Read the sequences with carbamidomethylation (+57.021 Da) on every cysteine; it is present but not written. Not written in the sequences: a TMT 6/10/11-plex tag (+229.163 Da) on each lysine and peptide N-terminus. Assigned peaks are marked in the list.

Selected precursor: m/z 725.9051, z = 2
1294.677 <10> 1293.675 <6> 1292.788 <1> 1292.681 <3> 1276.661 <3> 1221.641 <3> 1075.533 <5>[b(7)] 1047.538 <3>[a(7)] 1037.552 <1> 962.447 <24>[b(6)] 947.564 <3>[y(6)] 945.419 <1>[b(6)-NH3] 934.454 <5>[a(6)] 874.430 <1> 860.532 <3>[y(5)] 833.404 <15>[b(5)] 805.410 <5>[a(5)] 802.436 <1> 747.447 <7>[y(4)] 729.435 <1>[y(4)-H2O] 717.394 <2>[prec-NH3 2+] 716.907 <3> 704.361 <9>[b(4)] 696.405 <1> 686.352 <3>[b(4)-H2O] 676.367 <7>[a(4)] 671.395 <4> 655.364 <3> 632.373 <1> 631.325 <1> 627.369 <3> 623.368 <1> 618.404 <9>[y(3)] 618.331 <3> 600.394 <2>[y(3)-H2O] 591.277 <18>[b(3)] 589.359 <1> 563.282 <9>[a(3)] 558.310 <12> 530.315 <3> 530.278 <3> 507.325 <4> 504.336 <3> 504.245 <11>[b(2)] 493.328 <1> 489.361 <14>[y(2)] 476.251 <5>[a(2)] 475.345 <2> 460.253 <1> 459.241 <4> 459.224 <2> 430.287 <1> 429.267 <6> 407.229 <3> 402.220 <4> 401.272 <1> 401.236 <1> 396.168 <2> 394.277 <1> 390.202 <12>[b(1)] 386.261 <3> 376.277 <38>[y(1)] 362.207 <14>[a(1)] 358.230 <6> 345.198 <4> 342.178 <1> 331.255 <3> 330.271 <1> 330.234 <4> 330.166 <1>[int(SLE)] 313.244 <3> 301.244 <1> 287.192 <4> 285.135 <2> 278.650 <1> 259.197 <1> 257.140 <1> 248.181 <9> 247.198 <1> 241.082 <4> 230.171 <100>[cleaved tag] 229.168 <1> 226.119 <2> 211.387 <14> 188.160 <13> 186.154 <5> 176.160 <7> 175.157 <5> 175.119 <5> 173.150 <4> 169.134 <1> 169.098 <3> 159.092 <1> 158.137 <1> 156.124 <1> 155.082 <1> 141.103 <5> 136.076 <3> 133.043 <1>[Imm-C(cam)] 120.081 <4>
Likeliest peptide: CNSLEEIK (0.99)
Modifications: only the fixed ones
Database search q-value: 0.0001
Protein: Spectrin alpha chain, non-erythrocytic 1 (Sptan1, P16546)
Residues: 2120-2127
Species: Mus musculus
Neutral mass: 1449.796 Da
Order taken from the database: none

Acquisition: Taxon: Mus musculus. Recorded for this sample: material: liver. Proteolytic enzyme: trypsin. Instrument of acquisition: Q Exactive HF.